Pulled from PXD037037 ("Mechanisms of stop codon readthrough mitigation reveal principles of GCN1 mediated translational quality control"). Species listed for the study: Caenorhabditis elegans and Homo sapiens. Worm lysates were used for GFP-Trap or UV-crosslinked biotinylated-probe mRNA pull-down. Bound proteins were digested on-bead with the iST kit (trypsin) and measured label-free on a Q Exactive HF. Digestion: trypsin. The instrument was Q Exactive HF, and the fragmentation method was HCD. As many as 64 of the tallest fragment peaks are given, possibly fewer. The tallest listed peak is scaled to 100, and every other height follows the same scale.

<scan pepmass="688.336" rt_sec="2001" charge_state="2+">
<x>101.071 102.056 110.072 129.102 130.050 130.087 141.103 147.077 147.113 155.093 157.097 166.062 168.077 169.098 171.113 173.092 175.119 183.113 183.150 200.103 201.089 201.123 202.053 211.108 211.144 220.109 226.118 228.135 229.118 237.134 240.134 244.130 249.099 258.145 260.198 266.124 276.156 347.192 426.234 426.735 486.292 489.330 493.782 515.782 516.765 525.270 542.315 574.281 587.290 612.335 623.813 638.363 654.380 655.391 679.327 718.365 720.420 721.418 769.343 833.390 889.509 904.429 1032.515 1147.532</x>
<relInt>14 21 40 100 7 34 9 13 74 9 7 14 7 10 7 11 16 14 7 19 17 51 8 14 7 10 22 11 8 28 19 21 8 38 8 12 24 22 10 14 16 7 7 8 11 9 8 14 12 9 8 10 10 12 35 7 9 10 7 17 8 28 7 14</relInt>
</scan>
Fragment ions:
y1+ 147.113
y2+ 276.156
y3+ 347.192
y6+ 718.365
y7+ 833.390
y8+ 904.429
y9+ 1032.515
y9++ 516.765
y10++ 574.281
y11++ 623.813
b2+ 229.118
y1-H2O+ 129.102
y1-NH3+ 130.087
y2-H2O+ 258.145
b2-H2O+ 211.108
b5-H2O+ 525.270
b7-H2O+ 769.343
a1+ 102.056
a2+ 201.123
p-H2O++ 679.327
int. EA-CO 173.092
int. EA 201.089
int. DK 244.130
Top hit: EVDKADELEAEK (high)
Modifications: none; Explained intensity: 54%; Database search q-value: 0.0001; From protein: DUF148 domain-containing protein (CELE_Y47G6A.15, Q65XX4); Taxon: Caenorhabditis elegans; Residues whose order the peaks leave open: E7-E9